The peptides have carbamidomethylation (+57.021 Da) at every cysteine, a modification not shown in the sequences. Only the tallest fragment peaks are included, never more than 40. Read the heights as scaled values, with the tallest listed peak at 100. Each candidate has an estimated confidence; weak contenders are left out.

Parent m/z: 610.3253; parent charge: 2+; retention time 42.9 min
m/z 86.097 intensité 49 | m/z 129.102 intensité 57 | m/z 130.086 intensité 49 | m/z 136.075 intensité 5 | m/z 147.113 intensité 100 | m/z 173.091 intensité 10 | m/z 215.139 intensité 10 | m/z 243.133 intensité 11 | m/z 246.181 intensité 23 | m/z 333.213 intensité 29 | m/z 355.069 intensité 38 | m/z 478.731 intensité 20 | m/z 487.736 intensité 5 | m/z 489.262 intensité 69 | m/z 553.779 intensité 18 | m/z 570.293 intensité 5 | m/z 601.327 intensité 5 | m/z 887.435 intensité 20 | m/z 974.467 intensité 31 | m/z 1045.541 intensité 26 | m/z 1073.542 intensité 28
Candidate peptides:
1. IEGRNPGYSVK (0.99)
Formula: C53H86N16O17
Precursor mass error: +0.3 ppm
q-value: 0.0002
Protein: Cysteine synthase (cysK, Q88E95)
Protein's organism: Pseudomonas putida
Observed mass: 1218.636 Da
Assigned peaks:
mz,ion
147.113,y1
489.262,y9(2+)
129.102,y1-H2O
86.097,immonium L/I
130.086,y1-NH3
974.467,b9
333.213,y3
1073.542,b10
1045.541,a10
246.181,y2
478.731,b9-H2O(2+)
887.435,b8
553.779,y10(2+)
243.133,b2
215.139,a2
136.075,immonium Y
487.736,b9(2+)
570.293,b5

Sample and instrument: Source organism: Pseudomonas putida KT2440. Recorded for this sample: strain: PaW85 (KT2440 isogenic); material: whole cells; genotype: truA deletion; medium: M9 glucose + casamino acids; time: mid-log phase. Enzymatic digestion was performed using trypsin. The experiment used LTQ Orbitrap XL as its mass spectrometer.